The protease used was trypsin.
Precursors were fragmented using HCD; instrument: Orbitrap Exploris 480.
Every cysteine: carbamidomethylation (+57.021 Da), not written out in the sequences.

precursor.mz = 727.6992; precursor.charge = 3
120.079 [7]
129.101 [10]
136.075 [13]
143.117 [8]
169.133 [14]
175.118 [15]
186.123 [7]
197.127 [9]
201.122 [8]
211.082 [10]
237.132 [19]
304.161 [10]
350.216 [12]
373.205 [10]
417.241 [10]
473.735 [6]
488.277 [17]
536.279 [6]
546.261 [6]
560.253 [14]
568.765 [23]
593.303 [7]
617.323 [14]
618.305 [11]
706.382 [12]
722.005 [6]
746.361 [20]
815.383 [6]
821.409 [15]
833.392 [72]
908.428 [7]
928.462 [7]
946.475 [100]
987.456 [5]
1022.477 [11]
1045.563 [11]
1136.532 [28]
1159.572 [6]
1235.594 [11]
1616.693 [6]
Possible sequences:
  VHLADGLDSNNVLSEEAIER [0.99]
Modifications: none
Molecular formula: C91H149N27O35
Calculated monoisotopic mass: 2180.0709 Da
Precursor mass error: +2.2 ppm
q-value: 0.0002
Peak assignments: 175.118 is y1; 201.122 is LS internal; 237.132 is b2; 304.161 is y2; 350.216 is b3; 417.241 is y3; 473.735 is y8^2; 488.277 is y4; 536.279 is b5; 560.253 is b11-NH3^2; 568.765 is b11^2; 593.303 is b6; 617.323 is y5; 618.305 is b12^2; 706.382 is b7; 722.005 is parent-NH3^3; 746.361 is y6; 815.383 is y7-H2O; 821.409 is b8; 833.392 is y7; 908.428 is b9; 928.462 is y8-H2O; 946.475 is y8; 1022.477 is b10; 1045.563 is y9; 1136.532 is b11; 1159.572 is y10; 1235.594 is b12